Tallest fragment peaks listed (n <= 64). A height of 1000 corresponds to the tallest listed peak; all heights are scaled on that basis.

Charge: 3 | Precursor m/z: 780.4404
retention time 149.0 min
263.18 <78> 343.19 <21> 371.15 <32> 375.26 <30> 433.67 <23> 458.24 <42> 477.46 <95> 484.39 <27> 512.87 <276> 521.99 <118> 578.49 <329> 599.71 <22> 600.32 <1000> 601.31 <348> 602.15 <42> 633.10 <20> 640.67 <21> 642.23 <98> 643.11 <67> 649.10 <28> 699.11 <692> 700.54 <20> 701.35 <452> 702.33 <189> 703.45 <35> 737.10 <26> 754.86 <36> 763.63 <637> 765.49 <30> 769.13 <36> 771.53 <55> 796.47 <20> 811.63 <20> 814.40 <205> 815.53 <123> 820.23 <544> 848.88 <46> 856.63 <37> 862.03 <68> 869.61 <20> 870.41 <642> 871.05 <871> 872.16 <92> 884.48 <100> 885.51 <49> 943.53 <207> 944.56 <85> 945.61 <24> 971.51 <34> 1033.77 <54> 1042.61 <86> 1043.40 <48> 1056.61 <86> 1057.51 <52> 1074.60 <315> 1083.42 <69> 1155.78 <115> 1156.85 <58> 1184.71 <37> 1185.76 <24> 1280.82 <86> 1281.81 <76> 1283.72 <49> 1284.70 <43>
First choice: (+229.16)-LDPDTLSALQLEITPQTVR
Assignment confidence: 0.99
Competing matches: none found
Modifications: a TMT 6/10/11-plex tag on the N-terminus
Elemental formula: C100[13C]4H176N25[15N]O34
Calculated monoisotopic mass: 2338.2947 Da
Cleavages seen: 14 of 18
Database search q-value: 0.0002
Source protein: DNA-directed RNA polymerase subunit (PAPYR_1199, A0ABQ8UWU1)
Position in protein: 1190-1208
Species: Paratrimastix pyriformis
Peak identities: {"343.19": "b1", "375.26": "y3", "458.24": "b2", "521.99": "b8^2+", "578.49": "b9^2+", "600.32": "y5", "601.31": "y5 M+1", "642.23": "b10^2+", "699.11": "b11^2+", "701.35": "y6", "702.33": "y6 M+1", "763.63": "b12^2+", "771.53": "b5", "796.47": "y7-H2O", "814.40": "y7", "815.53": "y7 M+1", "820.23": "b13^2+", "870.41": "b14^2+", "884.48": "b6", "885.51": "b6 M+1", "943.53": "y8", "944.56": "y8 M+1", "971.51": "b7", "1033.77": "b17^2+", "1042.61": "b8", "1056.61": "y9", "1057.51": "y9 M+1", "1155.78": "b9", "1156.85": "b9 M+1", "1184.71": "y10", "1185.76": "y10 M+1", "1283.72": "b10", "1284.70": "b10 M+1"}

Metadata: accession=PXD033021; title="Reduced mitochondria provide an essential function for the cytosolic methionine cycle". Taxonomy: Paratrimastix pyriformis. The sample: material: cells; tmt channels: differential centrifugation subcellular fractions (LOPIT). Enzyme used for proteolysis: trypsin. Instrument: Orbitrap Fusion; fragmentation: CID. The fragment scans are low resolution (about ±0.5 m/z).